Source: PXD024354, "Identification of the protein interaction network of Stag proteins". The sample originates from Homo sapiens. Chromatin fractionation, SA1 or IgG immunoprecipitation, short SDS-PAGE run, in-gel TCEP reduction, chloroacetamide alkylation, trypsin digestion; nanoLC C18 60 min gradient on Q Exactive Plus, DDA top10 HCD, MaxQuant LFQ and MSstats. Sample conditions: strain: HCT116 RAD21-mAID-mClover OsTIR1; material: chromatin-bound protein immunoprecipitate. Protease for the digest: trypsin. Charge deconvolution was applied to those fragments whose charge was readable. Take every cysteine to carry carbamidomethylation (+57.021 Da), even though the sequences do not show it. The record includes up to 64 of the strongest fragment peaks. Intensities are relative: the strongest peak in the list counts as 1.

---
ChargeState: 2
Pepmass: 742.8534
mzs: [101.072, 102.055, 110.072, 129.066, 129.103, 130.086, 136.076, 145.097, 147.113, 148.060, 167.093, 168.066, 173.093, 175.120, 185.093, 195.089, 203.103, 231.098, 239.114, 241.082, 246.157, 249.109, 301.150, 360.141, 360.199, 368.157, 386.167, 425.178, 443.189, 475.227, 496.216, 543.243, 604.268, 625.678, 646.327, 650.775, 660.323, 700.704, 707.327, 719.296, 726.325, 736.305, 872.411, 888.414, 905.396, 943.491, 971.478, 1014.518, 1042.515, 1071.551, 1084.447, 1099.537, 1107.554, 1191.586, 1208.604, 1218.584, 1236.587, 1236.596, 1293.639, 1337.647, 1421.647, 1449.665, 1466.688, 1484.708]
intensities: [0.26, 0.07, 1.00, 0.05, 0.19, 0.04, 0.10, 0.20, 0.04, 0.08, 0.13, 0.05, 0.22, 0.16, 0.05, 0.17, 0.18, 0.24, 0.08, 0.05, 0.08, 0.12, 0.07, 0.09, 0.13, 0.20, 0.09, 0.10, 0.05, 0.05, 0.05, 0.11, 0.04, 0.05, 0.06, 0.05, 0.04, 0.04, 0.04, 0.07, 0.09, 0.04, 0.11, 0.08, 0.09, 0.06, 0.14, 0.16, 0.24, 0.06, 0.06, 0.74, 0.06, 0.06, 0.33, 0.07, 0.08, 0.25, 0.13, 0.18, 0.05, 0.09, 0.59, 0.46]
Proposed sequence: TEELNREVAGHTE
Conf.: 99%
PTMs: none | Formula: C60H97N19O25 | Precursor error: +1.3 ppm | Matched intensity: 64% | Bonds covered: 8 of 12 | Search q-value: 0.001 | Protein: Keratin, type I cytoskeletal 19 (KRT19, P08727) | Taxon: Homo sapiens | Specificity: one end was not made by the enzyme
Identified fragments:
  101.072 int AG-CO
  102.055 Imm-E
  110.072 Imm-H
  129.066 int AG
  148.060 y1+
  167.093 int GH-CO
  195.089 int GH
  203.103 a2+
  231.098 b2+
  239.114 int HT
  249.109 y2+
  360.141 b3+
  368.157 y3-H2O+
  386.167 y3+
  425.178 y4-H2O+
  443.189 y4+
  496.216 y5-H2O+
  660.323 b12-H2O++
  872.411 b7+
  943.491 a8+
  971.478 b8+
  1014.518 a9+
  1042.515 b9+
  1099.537 b10+
  1107.554 y10-H2O+
  1208.604 a11+
  1218.584 b11-H2O+
  1236.596 b11+
  1337.647 b12+
  1484.708 parent+